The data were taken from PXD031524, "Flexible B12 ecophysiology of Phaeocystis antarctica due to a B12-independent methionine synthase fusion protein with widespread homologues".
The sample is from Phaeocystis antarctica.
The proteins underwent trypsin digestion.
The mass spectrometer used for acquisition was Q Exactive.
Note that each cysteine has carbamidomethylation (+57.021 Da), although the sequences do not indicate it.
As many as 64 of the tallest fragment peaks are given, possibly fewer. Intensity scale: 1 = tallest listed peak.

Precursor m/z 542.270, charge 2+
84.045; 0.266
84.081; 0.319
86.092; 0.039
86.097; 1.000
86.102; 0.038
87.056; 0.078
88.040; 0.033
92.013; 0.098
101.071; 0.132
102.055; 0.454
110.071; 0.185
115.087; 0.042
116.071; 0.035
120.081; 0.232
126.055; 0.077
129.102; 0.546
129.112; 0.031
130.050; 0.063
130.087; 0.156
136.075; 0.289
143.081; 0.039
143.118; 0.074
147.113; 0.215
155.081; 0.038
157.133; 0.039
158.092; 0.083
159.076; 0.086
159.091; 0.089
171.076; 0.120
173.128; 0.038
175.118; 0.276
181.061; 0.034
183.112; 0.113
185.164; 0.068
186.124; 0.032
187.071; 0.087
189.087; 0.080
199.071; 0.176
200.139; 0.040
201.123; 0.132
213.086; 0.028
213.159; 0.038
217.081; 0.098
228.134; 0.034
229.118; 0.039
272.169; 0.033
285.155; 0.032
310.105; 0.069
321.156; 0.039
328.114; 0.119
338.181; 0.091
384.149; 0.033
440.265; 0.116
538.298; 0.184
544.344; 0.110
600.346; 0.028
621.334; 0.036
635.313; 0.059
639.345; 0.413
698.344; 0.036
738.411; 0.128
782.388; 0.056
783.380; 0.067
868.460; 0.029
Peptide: ESEVTSLYR
Est. probability: 0.99
PTMs: none
Formula: C46H74N12O18
Calculated monoisotopic mass: 1082.5244 Da
Matched intensity: 52%
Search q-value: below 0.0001
Protein match: Uncharacterized protein (PANT1444_LOCUS19508, A0A7S0I1W4)
Location: 490-498
Assignments: immonium E-H2O 84.045; immonium L/I 86.097; a1 102.055; immonium R 129.112; immonium Y 136.075; y1-NH3 158.092; internal VT-CO 173.128; y1 175.118; internal VT-H2O 183.112; a2 189.087; b2-H2O 199.071; internal VT 201.123; b2 217.081; internal EV 229.118; y2-NH3 321.156; b3-H2O 328.114; y2 338.181; y4 538.298; y5-H2O 621.334; y5 639.345; y6 738.411